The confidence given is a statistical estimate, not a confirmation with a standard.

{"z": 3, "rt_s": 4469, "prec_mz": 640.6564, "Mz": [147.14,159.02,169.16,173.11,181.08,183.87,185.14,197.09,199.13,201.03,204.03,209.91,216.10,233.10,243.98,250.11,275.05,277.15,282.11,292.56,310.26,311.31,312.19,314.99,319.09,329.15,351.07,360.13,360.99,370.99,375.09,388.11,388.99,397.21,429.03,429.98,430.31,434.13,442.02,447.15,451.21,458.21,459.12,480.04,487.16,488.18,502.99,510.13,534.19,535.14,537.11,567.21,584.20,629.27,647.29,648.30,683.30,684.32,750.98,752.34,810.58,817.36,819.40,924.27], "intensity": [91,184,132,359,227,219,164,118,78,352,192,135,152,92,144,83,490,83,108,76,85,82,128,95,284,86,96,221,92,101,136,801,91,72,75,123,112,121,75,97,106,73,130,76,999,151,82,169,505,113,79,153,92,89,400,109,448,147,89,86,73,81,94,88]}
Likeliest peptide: [Carbamidomethyl]-C[Carbamidomethyl]GLVPVLAENYLSQDGK
Est. probability: 0.75
Precursor neutral mass: 1918.947 Da
Explained peaks:
147.14 → y1
204.03 → y2
319.09 → y3
447.15 → y4
534.19 → y5
647.29 → y6
275.05 → b2
388.11 → b3
487.16 → b4
584.20 → b5
292.56 → b5++
683.30 → b6
434.13 → b8++
429.03 → y4-H2O
629.27 → y6-H2O
360.13 → a3
388.99 → b3 13C
488.18 → b4 13C
535.14 → y5 13C
648.30 → y6 13C
684.32 → b6 13C

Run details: Protease for the digest: trypsin. Which fragmentation method? HCD. Fragment masses are of low resolution, good to about 0.5 m/z.